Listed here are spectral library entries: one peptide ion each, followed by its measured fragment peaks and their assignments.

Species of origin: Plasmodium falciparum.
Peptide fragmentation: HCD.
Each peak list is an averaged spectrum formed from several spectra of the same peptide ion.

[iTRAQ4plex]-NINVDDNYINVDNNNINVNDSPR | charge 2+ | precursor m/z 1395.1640
104.111	3	?
105.224	5	?
105.236	4	?
110.072	27	?
123.975	3	?
126.705	4	?
127.087	4	?
129.102	7	?
136.076	10	immonium Y
138.476	4	?
140.160	4	?
141.901	4	?
141.926	4	?
143.119	4	?
145.109	34	tag ion
147.113	6	?
149.304	3	?
156.077	10	?
159.690	5	?
161.177	4	?
174.111	4	?
174.257	4	?
175.120	32	y1
177.102	5	?
198.088	5	?
199.072	6	?
199.109	5	?
202.083	5	internal DN-CO
212.068	9	?
212.103	6	?
214.120	8	internal NV
216.099	6	?
217.985	6	?
226.119	10	?
227.103	7	?
228.135	6	internal IN
229.094	11	internal NN
230.078	11	internal DN
231.158	6	a1
244.093	6	?
246.157	5	?
259.153	70	b1
260.138	5	?
272.173	11	y2
288.203	8	?
291.216	47	?
320.483	5	?
325.152	5	?
342.178	5	y3-NH3
344.242	6	a2
359.205	100	y3
369.179	6	?
372.239	32	b2
378.465	5	?
384.652	5	?
398.169	10	?
404.300	7	?
405.258	9	?
408.225	6	?
426.093	9	?
439.195	8	?
441.960	5	?
458.285	9	a3
474.234	8	y4
486.282	87	b3
486.530	5	?
530.214	5	?
537.172	6	?
557.356	16	a4
585.350	49	b4
604.307	10	?
657.350	7	?
660.348	7	?
687.344	7	y6
691.414	6	?
701.385	5	?
801.385	32	y7
816.417	6	?
929.446	29	b7
1028.519	7	y9
1047.477	7	?
1064.520	10	?
1068.441	6	?
1068.571	6	?
1082.428	6	?
1093.510	10	?
1125.537	7	y10-NH3
1142.550	7	y10
1256.594	27	y11
1273.689	17	?
1371.630	20	y12
1464.528	7	?
1584.732	18	y14
ID confidence: 0.99

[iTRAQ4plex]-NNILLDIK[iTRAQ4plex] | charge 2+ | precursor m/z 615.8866
110.071	3	?
136.076	5	?
145.109	17	tag ion
153.066	3	?
163.119	2	?
167.081	5	?
175.118	3	?
192.111	5	?
198.087	2	?
212.103	5	?
228.182	4	?
246.192	4	?
259.152	7	b1
274.152	4	?
290.651	3	?
291.215	53	y1
301.199	3	?
304.649	4	?
313.654	3	?
322.188	2	?
322.240	4	?
345.199	2	a2
348.237	3	?
362.251	8	?
373.195	14	b2
374.179	3	?
376.212	2	?
376.712	23	?
378.246	4	?
379.754	22	?
388.268	3	?
392.262	13	?
402.246	6	?
402.294	2	?
403.298	3	?
404.299	100	y2
411.215	7	?
418.256	3	?
420.229	5	?
458.284	22	a3
461.262	3	?
470.759	6	?
478.288	5	?
479.263	2	?
479.765	22	?
484.757	8	?
486.279	30	b3
491.331	4	?
493.762	11	?
499.311	3	?
501.315	3	y3-H2O
510.763	4	?
519.325	20	y3
525.254	7	?
532.358	2	?
536.309	3	?
543.278	13	?
549.304	2	?
550.304	7	?
559.311	3	?
571.369	4	?
576.282	7	?
588.384	26	?
600.366	6	?
601.055	3	?
601.390	4	?
607.379	7	precursor-NH3 2+
608.288	12	?
612.394	2	?
620.380	3	?
626.300	4	?
632.409	22	y4
633.307	11	?
638.334	3	?
662.329	5	?
669.309	2	?
673.320	3	?
681.832	32	?
687.869	3	?
703.408	2	?
706.354	2	?
712.448	5	b5
739.386	2	?
745.494	23	y5
752.420	3	?
758.503	8	?
772.393	3	?
772.728	4	?
773.068	3	?
819.374	3	?
821.435	4	?
824.374	3	?
827.473	23	b6
853.428	3	?
858.578	4	y6
862.911	3	?
871.585	3	?
972.622	4	y7
986.516	3	?
1086.661	5	?
ID confidence: 0.99

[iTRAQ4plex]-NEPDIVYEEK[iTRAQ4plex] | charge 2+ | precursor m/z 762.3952
129.101	4	?
136.075	7	immonium Y
145.109	30	tag ion
147.112	3	?
173.525	5	?
175.719	3	?
185.091	5	internal PD-CO
198.824	3	?
201.122	5	?
213.087	18	internal PD
214.130	3	?
222.077	3	?
231.156	6	a1
231.655	3	?
246.193	3	?
259.151	25	b1
274.189	3	y1-NH3
288.202	6	?
291.215	61	y1
326.170	5	internal PDI
336.818	3	?
345.213	12	?
348.236	3	?
360.199	30	a2
371.167	6	b2-NH3
388.194	41	b2
402.246	47	y2-H2O
409.207	3	?
420.257	47	y2
425.538	4	?
425.569	4	?
430.253	4	?
442.870	3	?
457.327	5	?
459.270	3	?
481.540	4	?
485.246	4	b3
485.319	3	?
486.314	4	?
513.268	4	?
516.279	5	?
520.289	7	?
528.286	3	?
529.325	4	?
531.290	20	y3-H2O
531.337	4	?
538.657	6	?
538.989	6	?
539.324	3	?
549.300	41	y3
556.285	3	?
583.249	12	b4-NH3
598.265	4	?
600.274	100	b4
630.323	5	?
630.416	9	?
631.306	6	?
637.356	3	?
641.361	5	?
647.365	4	?
667.337	4	?
668.336	4	?
685.360	7	?
694.353	3	y4-H2O
711.358	4	?
712.362	76	y4
718.456	16	?
745.446	3	?
747.413	3	?
752.376	3	?
752.897	4	?
753.388	13	precursor-H2O 2+
777.411	3	?
784.437	4	?
785.459	9	?
807.486	6	?
811.431	30	y5
844.963	3	?
878.376	3	?
907.943	3	?
919.733	3	?
923.520	3	?
924.516	25	y6
960.176	3	?
975.489	4	b7
980.138	3	?
980.656	3	?
1039.540	3	y7
1072.552	3	?
1136.590	12	y8
1213.572	3	?
1222.621	3	?
1269.975	3	?
1330.936	3	?
1381.687	3	?
1435.216	3	?
1435.956	3	?
1459.987	3	?
1572.843	3	?
1999.202	3	?
ID confidence: 0.99

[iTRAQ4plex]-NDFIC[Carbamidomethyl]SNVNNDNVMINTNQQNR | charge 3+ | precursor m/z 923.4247
101.071	14	immonium Q
102.055	22	?
104.053	22	immonium M
110.071	34	?
129.066	9	?
129.103	29	?
130.087	10	?
133.042	16	immonium C(cam)
133.061	13	?
136.076	86	?
145.108	34	tag ion
147.113	21	?
156.077	9	?
167.046	8	?
169.096	12	?
173.129	11	?
175.119	31	y1
181.061	10	?
183.114	11	?
184.072	26	?
185.055	15	?
185.093	11	?
186.123	16	?
195.039	11	?
197.129	9	?
198.086	13	?
199.072	12	?
200.141	23	?
201.099	9	?
201.124	12	?
202.082	26	?
212.066	34	?
212.104	14	?
213.051	11	?
213.088	16	?
214.118	18	?
215.139	10	?
216.098	25	?
217.083	15	?
226.082	24	?
226.120	11	?
228.134	24	?
228.183	16	?
229.093	51	?
229.119	10	?
230.077	43	?
231.062	8	?
243.109	26	?
244.094	25	?
245.078	14	?
256.130	9	?
259.152	23	b1
260.137	9	?
261.158	10	?
278.115	12	?
289.161	17	y2
291.215	100	?
297.157	8	?
299.100	9	?
309.083	13	?
313.116	13	?
325.189	8	?
326.110	13	?
327.094	16	?
341.111	11	?
342.179	10	?
343.138	9	?
344.121	23	internal NND
345.105	10	?
374.179	59	b2
378.249	18	?
388.270	14	?
404.301	17	?
405.260	45	?
417.220	14	y3
441.137	13	?
454.280	46	?
458.163	10	internal NNDN
493.252	19	a3
521.248	89	b3
557.232	13	?
606.335	16	a4
634.333	83	b4
651.289	13	?
703.353	20	?
760.371	24	y6
794.365	28	b5
857.388	19	y7-NH3
863.385	11	b6-H2O
874.414	66	y7
881.395	11	b6
946.462	10	?
970.471	12	y8-NH3
977.424	11	b7-H2O
987.500	42	y8
995.440	35	b7
1094.507	24	b8
1101.511	12	y9-NH3
1118.540	64	y9
1217.603	10	y10
ID confidence: 0.99

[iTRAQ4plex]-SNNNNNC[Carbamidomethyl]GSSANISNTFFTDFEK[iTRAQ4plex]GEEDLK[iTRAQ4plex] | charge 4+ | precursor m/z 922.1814
110.071	16	?
127.087	21	?
129.102	10	?
131.082	5	internal SA-CO
133.043	12	immonium C(cam)
136.076	47	?
145.108	28	tag ion
157.061	7	?
159.077	7	internal SA
159.092	7	?
171.076	6	?
175.119	8	?
183.113	7	internal IS-H2O
183.149	7	?
184.072	20	internal SN-H2O
185.056	7	?
185.091	5	?
186.087	12	internal AN
196.072	6	?
197.127	5	?
198.087	9	internal NT-H2O
199.071	6	internal TD-H2O
200.140	21	internal NI-CO
201.123	12	internal IS
202.083	19	internal SN
211.145	5	?
212.066	9	?
212.103	14	?
213.086	8	?
215.114	9	?
216.098	16	internal NT
217.082	8	internal TD
221.129	8	internal TF-CO
226.081	10	?
226.117	6	?
228.098	5	?
228.135	20	internal NI
228.182	15	?
229.093	17	internal NN
229.118	10	internal DL
230.077	13	?
232.141	8	b1
244.092	12	?
249.123	9	internal TF
267.150	5	?
273.120	8	internal SAN
275.081	5	internal NC[Carbamidomethyl]
285.119	16	internal SNT-H2O
291.215	89	y1
297.154	5	?
298.139	7	?
301.199	8	?
303.130	15	internal SNT
345.156	5	?
346.184	9	b2
393.167	12	?
401.680	23	?
404.300	100	y2
410.194	6	?
419.663	7	?
427.677	18	?
432.189	6	?
436.189	16	?
456.186	9	?
460.227	15	b3
464.702	10	?
481.695	19	?
519.326	11	y3
536.204	7	?
553.818	10	y7 2+
574.271	17	b4
575.267	12	b4 isotope
579.224	6	?
579.721	6	?
648.371	9	y4
671.288	6	b5-NH3
688.315	24	b5
691.876	25	y9 2+
703.340	10	?
746.319	8	?
749.389	6	y10 2+
785.328	8	b6-NH3
786.321	6	b6-NH3 isotope
799.911	11	y11 2+
802.352	25	b6
834.432	19	y6
873.447	18	y12 2+
946.982	16	y13 2+
962.386	12	b7
979.450	9	?
997.503	8	y14 2+
1019.404	7	b8
1046.509	7	?
1054.516	8	y15 2+
1089.528	10	y16-NH3 2+
1098.043	19	y16 2+
1106.432	6	b9
1106.630	9	y7
1382.742	5	y9
1598.817	5	y11
ID confidence: 0.99